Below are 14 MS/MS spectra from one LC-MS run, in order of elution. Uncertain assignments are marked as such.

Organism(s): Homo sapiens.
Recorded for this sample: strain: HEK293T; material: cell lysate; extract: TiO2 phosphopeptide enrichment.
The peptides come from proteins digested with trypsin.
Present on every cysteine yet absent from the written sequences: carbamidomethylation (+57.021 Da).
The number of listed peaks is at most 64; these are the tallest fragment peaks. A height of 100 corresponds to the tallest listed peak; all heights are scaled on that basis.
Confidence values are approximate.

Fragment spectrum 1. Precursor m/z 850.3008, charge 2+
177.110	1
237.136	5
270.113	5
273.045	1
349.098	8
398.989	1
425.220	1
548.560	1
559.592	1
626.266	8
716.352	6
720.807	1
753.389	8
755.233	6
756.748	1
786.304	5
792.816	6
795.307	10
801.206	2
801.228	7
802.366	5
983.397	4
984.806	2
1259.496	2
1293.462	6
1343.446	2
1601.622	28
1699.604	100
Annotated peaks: no ion series assigned
Interpretation: not identified

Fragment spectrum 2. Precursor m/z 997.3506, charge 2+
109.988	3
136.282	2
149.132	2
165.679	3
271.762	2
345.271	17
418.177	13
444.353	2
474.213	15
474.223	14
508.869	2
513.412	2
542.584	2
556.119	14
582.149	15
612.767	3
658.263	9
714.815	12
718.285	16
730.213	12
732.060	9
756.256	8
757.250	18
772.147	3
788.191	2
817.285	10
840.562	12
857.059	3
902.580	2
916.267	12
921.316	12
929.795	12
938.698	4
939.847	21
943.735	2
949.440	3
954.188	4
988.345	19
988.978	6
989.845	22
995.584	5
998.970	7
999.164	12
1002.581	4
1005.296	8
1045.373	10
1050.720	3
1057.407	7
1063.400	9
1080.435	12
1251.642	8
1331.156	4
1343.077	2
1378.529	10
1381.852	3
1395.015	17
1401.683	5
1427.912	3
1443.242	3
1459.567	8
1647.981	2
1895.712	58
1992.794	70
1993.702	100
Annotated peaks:
988.35,parent-H2O++
718.29,y6
582.15,b5-H2O
474.22,y4
916.27,b8
1063.40,b11-H3PO4
658.26,b7-H3PO4
756.26,b7
Interpretation: S[+79.9663]DTDTGVCSGTDEDPDDK - 70%; SDTDT[+79.9663]GVCSGTDEDPDDK - 10%; SDT[+79.9663]DTGVCSGTDEDPDDK - 5%

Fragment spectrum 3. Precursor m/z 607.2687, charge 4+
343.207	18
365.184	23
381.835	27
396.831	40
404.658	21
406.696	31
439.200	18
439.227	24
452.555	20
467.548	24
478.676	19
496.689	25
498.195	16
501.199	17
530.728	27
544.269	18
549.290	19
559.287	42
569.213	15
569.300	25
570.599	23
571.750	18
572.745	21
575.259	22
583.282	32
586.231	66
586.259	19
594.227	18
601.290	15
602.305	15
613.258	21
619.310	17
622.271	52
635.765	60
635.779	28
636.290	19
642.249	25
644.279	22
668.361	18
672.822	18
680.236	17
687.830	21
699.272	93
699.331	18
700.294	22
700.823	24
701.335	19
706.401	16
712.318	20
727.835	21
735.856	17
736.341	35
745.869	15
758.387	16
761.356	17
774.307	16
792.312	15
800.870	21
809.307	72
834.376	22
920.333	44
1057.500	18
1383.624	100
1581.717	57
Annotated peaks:
1383.62,b12-NH3
699.27,y7
809.31,y8-H2O
586.23,b10-NH3++
635.77,b11-NH3++
1581.72,b14-H2O
396.83,b10+++
736.34,b13++
642.25,y6
467.55,b12+++
700.82,b12++
365.18,y8-H3PO4++
644.28,b11++
727.84,b13-NH3++
404.66,b7-H2O++
800.87,y15++
544.27,y6-H3PO4
498.20,y4
601.29,y7-H3PO4
Interpretation: QESCSPHHPQVLAQQGSGSS[+79.9663]PK - 70%; QESCSPHHPQVLAQQGSGS[+79.9663]SPK - 15%

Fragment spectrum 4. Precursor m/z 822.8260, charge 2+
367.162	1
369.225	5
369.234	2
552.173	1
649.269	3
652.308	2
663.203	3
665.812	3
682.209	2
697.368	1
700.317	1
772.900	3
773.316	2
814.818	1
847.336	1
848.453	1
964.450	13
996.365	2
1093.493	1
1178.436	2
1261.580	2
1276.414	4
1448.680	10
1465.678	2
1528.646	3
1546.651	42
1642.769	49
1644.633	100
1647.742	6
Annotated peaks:
964.45,y9
663.20,b6-H2O
665.81,y13-H3PO4++
1261.58,y12
652.31,y6
1093.49,y10
552.17,b5
Interpretation: ESS[+79.9663]PAEPSQAGAYDR - 85%; ES[+79.9663]SPAEPSQAGAYDR - 5%

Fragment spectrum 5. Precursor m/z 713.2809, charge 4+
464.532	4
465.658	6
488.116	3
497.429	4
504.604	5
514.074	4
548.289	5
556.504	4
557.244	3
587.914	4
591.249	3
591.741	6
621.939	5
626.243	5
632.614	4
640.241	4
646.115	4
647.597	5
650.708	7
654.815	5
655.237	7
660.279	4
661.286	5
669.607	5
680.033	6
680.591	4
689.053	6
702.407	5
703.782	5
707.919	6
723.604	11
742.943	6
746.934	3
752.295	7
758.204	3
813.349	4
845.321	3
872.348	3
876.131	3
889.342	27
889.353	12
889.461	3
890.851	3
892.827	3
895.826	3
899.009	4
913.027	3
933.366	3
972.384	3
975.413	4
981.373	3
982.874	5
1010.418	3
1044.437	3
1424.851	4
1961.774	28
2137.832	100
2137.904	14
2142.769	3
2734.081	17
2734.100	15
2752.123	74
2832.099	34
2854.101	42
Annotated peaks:
1961.77,y17
889.34,b7
752.30,b6
975.41,y8
981.37,y17++
1044.44,y9-H2O
972.38,y17-H2O++
Interpretation: DRDYSDHPSGGSY[+79.9663]RDSYESYGNSR - 25%; DRDYSDHPSGGSYRDSYESY[+79.9663]GNSR - 20%; DRDYSDHPSGGSYRDSY[+79.9663]ESYGNSR - 10%; another sequence or form - 45%

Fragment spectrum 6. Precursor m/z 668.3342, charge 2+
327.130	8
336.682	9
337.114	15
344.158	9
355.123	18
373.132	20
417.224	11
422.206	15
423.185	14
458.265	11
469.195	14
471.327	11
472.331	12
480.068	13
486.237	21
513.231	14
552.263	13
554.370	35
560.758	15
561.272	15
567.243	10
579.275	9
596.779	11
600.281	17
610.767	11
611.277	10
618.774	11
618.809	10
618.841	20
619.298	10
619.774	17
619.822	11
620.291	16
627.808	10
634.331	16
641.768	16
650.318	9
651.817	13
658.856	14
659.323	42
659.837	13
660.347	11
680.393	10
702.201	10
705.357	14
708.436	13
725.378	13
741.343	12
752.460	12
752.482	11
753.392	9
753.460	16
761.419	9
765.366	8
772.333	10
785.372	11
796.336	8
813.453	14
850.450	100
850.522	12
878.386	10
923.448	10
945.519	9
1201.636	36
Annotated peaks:
850.45,y7
659.32,parent-H2O++
554.37,y5-H3PO4
373.13,b3
355.12,b3-H2O
634.33,y5-H2O
469.20,b4-NH3
752.46,y7-H3PO4
471.33,y4
945.52,y8-H2O
753.39,y6
Interpretation: ENELPTT[+79.9663]PVKK - 95%; ENELPT[+79.9663]TPVKK - 5%

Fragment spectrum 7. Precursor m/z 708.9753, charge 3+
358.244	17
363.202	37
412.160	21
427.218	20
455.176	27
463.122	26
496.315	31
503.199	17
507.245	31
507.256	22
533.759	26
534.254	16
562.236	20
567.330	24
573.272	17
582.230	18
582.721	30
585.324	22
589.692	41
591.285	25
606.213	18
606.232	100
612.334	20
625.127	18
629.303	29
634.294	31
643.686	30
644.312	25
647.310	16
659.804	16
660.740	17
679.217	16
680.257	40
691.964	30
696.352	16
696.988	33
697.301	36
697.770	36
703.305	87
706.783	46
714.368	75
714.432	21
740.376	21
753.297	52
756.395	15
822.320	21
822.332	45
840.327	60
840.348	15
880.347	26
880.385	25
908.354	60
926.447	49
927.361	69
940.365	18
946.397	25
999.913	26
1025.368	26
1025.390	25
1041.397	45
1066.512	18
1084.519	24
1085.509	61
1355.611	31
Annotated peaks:
606.23,y4
703.31,parent-NH3+++
714.37,b6
927.36,y7
840.33,y6
753.30,y5
926.45,b8
1041.40,y8
363.20,y3
697.77,y12-NH3++
634.29,b12-H2O++
1355.61,b13-NH3
507.25,b9++
455.18,y7-H2O++
533.76,b10-H2O++
1084.52,b10
585.32,b5
412.16,y6-NH3++
822.32,y6-H2O
1066.51,b10-H2O
696.35,b6-H2O
534.25,b10-NH3++
Interpretation: KLDVEEPDSANSSFY[+79.9663]STR - 99%

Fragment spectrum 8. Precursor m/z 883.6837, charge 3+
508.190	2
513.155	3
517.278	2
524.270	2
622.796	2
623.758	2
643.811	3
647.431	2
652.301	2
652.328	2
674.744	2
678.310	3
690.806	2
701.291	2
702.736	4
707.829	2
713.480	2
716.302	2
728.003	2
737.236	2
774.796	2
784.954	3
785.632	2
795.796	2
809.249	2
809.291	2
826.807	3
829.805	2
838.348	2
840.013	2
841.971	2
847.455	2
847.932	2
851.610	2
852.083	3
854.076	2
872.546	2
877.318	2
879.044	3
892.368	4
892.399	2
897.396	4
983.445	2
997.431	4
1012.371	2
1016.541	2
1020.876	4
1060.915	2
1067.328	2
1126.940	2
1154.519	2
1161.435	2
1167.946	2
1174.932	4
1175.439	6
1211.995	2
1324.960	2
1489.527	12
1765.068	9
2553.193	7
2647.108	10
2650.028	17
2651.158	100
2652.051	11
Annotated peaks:
1489.53,b13
1175.44,b20++ 13C
1020.88,b18-H3PO4++
997.43,y9
1174.93,b20++
826.81,b14++
678.31,y6
877.32,b15++
Interpretation: LDSSEMDHSENEDYTMSS[+79.9663]PLPGK - 85%; another sequence or form - 15%

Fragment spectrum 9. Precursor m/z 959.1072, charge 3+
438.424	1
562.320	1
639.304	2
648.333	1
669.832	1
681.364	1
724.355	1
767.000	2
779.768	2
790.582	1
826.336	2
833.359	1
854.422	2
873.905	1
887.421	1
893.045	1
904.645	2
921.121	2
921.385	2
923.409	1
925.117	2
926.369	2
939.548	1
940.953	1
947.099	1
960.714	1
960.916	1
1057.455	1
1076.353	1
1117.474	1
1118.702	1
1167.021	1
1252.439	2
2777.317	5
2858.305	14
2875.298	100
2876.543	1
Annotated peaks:
2875.30,parent
1117.47,y19++
960.92,y16++
1167.02,y20++
562.32,y5
Interpretation: ESGVVAVSPEKS[+79.9663]ES[+79.9663]PQKEDGLSSQLK - 25%; ESGVVAVS[+79.9663]PEKSES[+79.9663]PQKEDGLSSQLK - 20%; another sequence or form - 55%

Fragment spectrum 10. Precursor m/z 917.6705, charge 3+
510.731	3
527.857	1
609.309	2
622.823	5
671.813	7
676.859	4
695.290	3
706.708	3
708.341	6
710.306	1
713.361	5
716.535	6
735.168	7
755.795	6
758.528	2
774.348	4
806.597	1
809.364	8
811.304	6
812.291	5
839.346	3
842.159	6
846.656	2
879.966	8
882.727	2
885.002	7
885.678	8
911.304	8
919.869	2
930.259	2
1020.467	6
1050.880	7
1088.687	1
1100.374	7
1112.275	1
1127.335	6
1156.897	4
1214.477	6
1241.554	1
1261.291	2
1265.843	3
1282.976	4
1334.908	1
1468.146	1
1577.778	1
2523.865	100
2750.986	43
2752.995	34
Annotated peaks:
2523.87,y21
2750.99,parent
885.00,parent-H3PO4+++
1100.37,b9
609.31,y5
Interpretation: INPDNY[+79.9663]GMDLNSDDS[+79.9663]TDDEAHPR - 25%; INPDNY[+79.9663]GMDLNS[+79.9663]DDSTDDEAHPR - 15%; INPDNY[+79.9663]GMDLNSDDST[+79.9663]DDEAHPR - 15%; another sequence or form - 45%

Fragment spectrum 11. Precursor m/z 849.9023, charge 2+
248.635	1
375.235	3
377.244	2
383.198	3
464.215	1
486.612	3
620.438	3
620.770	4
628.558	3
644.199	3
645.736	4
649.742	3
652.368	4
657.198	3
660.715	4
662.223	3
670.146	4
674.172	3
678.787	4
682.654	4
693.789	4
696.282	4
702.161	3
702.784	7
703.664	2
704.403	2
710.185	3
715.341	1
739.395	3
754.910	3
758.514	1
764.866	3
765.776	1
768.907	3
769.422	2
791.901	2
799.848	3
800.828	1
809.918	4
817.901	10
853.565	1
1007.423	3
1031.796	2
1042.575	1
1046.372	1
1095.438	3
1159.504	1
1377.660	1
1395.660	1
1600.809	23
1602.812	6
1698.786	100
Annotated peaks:
1698.79,parent
817.90,parent-CH4SO++
657.20,b5
375.24,y3
704.40,y6
1042.58,y9
1377.66,y12-H2O
1395.66,y12
Interpretation: RM[+15.9949]S[+79.9663]GEPIQTVESIR - 90%

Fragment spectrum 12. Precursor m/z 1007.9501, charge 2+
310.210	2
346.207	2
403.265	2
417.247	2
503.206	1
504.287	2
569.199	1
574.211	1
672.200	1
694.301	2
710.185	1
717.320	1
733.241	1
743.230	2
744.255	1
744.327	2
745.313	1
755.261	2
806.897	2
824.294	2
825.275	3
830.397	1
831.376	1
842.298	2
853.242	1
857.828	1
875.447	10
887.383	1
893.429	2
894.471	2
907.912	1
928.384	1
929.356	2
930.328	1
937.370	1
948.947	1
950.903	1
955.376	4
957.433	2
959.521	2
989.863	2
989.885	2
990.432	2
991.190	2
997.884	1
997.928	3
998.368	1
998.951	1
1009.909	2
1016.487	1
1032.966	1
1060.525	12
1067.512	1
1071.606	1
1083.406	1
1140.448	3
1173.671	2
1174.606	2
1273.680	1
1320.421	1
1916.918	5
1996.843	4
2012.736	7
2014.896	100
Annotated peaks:
2014.90,parent
1060.53,y10
875.45,y8
955.38,b9
825.28,b8-NH3
1140.45,b11
842.30,b8
743.23,b7
824.29,b8-H2O
346.21,y3
417.25,y4
744.33,b8-H3PO4
504.29,y5
574.21,b6-H3PO4
998.95,parent-H2O++
672.20,b6
937.37,b9-H2O
Interpretation: SNSSS[+79.9663]EAVLGQEELSAQAK - 25%; SNSS[+79.9663]SEAVLGQEELSAQAK - 20%; S[+79.9663]NSSSEAVLGQEELSAQAK - 20%; SNS[+79.9663]SSEAVLGQEELSAQAK - 20%

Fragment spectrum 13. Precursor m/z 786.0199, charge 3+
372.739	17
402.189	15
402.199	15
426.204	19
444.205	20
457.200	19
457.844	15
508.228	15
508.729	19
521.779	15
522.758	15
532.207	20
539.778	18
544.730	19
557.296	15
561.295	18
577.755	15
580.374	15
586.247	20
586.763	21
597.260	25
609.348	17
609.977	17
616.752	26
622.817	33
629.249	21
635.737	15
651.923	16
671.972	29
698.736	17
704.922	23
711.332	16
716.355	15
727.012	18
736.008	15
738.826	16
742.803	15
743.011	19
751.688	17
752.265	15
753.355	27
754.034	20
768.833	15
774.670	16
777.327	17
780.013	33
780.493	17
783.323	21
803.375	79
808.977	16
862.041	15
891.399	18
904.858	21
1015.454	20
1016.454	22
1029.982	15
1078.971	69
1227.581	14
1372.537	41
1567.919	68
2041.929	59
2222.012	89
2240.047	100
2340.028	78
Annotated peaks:
803.38,y7
1078.97,y19++
780.01,parent-H2O+++
753.36,parent-H3PO4+++
1016.45,y9 13C
904.86,y16-NH3++
783.32,y14-H2O++
586.25,y11-H3PO4++
1015.45,y9
891.40,b16++
777.33,b14++
768.83,b14-NH3++
1029.98,y19-H3PO4++
508.23,y9++
402.20,LSNS internal
402.19,y7++
Interpretation: QAPPHIELSNSS[+79.9663]PDPMAEAER - 40%; QAPPHIELS[+79.9663]NSSPDPMAEAER - 25%; QAPPHIELSNS[+79.9663]SPDPMAEAER - 20%

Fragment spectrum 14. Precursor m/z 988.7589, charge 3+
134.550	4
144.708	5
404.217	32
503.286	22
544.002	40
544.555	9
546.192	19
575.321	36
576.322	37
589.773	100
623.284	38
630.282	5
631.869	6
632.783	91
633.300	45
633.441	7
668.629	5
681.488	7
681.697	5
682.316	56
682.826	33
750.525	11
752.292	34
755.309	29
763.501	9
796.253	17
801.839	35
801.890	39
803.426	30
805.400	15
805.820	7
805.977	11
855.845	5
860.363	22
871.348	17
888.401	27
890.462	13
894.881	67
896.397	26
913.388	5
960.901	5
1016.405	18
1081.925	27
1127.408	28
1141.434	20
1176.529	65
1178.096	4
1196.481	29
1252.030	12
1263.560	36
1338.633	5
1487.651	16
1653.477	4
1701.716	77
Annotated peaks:
1701.72,b15
1176.53,y10
623.28,y11-H2O++
1263.56,y11
575.32,b5
404.22,y3
803.43,b7
503.29,y4
805.40,y7
890.46,b8
1252.03,y22++
Interpretation: GIQYIDLSSDS[+79.9663]EDVVSPNCSNTVQEK - 45%; GIQYIDLSS[+79.9663]DSEDVVSPNCSNTVQEK - 30%; GIQYIDLSSDSEDVVS[+79.9663]PNCSNTVQEK - 5%; GIQYIDLS[+79.9663]SDSEDVVSPNCSNTVQEK - 5%; another sequence or form - 15%